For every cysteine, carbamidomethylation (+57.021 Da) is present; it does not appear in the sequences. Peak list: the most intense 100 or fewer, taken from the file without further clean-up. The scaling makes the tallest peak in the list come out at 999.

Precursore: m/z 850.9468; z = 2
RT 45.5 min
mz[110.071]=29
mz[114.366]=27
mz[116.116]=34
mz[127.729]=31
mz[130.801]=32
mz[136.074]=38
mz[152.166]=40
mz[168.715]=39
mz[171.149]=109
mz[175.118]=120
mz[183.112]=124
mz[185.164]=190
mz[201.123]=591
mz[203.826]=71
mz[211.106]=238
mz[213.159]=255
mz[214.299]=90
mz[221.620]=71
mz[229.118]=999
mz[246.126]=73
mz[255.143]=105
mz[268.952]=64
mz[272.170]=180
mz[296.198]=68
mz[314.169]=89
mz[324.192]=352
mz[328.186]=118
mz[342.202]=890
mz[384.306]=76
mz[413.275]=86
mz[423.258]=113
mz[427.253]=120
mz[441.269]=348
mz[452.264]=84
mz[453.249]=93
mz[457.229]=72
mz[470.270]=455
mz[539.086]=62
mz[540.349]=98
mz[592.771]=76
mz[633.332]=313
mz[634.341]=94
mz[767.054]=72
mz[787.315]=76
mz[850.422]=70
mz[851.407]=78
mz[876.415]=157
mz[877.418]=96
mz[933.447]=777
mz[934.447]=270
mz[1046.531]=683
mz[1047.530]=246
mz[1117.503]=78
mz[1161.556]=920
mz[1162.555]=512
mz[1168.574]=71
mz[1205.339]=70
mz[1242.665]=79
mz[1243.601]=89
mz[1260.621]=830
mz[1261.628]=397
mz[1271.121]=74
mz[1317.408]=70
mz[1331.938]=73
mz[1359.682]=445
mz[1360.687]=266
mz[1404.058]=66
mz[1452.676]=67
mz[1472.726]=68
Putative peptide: EVIVVDLGNEYPTPR
Chance of being right: 0.99
Molecular formula: C76H121N19O25; Theoretical neutral mass: 1699.8781 Da; Error: +0.6 ppm; Intensity explained: 83%; Backbone bonds with an ion: 11 of 14; Measured neutral mass: 1699.879 Da; Residues the ladder does not order: E1-V2, N9-E10, P12-T13
Identified fragments:
229.118: b2
1161.556: y10
342.202: b3
1260.621: y11
933.447: y8
1046.531: y9
201.123: a2
1162.555: y10 13C
470.270: y4
1359.682: y12
1261.628: y11 13C
324.192: b3-H2O
441.269: b4
633.332: y5
934.447: y8 13C
1360.687: y12 13C
213.159: int. VI
1047.530: y9 13C
211.106: b2-H2O
185.164: int. VI-CO
272.170: y2
876.415: y7
175.118: y1
427.253: int. IVVD
328.186: int. VDL
423.258: b4-H2O
255.143: y2-NH3
540.349: b5
877.418: y7 13C
453.249: y4-NH3
314.169: int. VVD
1243.601: y11-NH3
413.275: a4
452.264: y4-H2O
136.074: imm. Y

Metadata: Ions fragmented via HCD. Origin: chemical peptide synthesis.